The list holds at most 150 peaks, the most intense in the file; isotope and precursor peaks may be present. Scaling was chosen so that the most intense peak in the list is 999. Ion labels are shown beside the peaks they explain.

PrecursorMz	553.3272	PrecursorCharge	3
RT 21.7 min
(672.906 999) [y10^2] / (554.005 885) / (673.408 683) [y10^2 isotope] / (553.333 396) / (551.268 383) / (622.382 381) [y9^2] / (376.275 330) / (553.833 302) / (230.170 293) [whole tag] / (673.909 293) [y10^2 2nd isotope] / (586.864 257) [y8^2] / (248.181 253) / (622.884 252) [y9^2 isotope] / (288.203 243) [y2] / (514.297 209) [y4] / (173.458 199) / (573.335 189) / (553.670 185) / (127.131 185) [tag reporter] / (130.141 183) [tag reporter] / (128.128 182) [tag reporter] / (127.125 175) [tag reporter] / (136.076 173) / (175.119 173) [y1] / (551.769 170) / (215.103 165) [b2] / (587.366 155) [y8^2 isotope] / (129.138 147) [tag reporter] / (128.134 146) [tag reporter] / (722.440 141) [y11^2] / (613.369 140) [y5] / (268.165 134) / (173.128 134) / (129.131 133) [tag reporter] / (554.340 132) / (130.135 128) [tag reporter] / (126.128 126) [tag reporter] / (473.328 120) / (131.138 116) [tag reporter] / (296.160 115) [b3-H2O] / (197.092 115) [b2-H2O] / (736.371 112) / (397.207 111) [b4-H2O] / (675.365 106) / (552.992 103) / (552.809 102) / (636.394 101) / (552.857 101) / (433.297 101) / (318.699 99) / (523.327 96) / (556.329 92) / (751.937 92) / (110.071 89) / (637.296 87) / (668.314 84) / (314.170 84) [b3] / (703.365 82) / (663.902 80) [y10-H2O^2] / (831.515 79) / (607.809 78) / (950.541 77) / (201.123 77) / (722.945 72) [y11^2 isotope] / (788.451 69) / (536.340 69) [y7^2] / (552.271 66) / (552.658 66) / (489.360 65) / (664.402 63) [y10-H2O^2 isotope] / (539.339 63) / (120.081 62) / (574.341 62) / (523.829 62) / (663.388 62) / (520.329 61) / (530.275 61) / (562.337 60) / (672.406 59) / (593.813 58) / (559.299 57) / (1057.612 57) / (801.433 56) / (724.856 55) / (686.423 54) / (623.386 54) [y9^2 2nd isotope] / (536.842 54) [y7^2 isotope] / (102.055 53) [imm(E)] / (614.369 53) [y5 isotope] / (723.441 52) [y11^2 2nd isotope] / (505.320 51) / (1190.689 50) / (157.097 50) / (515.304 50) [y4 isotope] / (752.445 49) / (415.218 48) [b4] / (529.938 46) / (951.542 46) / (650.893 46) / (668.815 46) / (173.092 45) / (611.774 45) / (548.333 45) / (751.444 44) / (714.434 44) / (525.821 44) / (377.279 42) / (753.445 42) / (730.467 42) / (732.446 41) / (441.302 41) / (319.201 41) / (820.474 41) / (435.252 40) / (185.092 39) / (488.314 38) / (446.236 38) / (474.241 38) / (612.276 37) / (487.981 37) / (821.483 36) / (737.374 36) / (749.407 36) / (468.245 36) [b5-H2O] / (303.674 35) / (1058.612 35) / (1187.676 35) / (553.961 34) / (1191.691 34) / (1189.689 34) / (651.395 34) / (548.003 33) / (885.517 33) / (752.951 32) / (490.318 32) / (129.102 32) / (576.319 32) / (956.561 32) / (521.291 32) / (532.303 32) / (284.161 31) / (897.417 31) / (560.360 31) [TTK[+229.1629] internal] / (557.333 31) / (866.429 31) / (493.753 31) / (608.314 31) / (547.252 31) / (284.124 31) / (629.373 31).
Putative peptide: [+42.0106]-ATVTATTK[+229.1629]VPEIR (confidence 0.99)
Molecular formula: C70[13C]4H129N18[15N]O23
Precursor error: -0.9 ppm
Explained intensity: 44%
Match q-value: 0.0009
Source protein: RuvB-like 2 (RUVBL2, Q9Y230)
Taxon: Homo sapiens

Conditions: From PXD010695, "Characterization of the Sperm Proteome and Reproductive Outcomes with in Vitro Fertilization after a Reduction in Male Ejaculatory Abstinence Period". The sample is from Homo sapiens. Sample conditions: material: sperm from semen; clinical group: normal. Protein cleavage by trypsin. Instrument: Orbitrap Fusion; fragmentation: HCD.